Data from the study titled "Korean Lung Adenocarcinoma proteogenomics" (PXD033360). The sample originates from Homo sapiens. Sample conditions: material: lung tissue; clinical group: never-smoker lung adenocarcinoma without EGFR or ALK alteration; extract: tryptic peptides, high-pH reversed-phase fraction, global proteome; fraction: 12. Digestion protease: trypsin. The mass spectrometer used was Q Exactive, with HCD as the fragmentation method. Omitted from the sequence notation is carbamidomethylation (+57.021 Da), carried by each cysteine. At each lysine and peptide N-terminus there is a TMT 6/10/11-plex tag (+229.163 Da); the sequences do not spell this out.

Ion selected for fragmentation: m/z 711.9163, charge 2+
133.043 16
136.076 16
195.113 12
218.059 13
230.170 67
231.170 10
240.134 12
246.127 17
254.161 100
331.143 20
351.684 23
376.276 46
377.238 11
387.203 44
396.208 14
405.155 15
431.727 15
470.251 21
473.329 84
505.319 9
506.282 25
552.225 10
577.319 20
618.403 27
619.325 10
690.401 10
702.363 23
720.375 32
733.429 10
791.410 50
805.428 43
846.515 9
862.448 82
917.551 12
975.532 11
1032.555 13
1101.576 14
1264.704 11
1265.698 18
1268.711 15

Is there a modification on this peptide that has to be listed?
None to report.

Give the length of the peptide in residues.
8 residues in total.

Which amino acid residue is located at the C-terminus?
Lysine, symbol K.

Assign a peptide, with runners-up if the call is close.
FEALDIEK - near certain, 99%

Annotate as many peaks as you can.
230.17 -> intact tag, 376.28 -> y1+, 805.43 -> b5+, 618.40 -> y3+, 506.28 -> b2+, 577.32 -> b3+, 917.55 -> y6+, 377.24 -> b1+, 690.40 -> b4+, 733.43 -> y4+, 846.52 -> y5+, 505.32 -> y2+

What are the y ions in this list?
y1, y2, y3, y4, y5 and y6.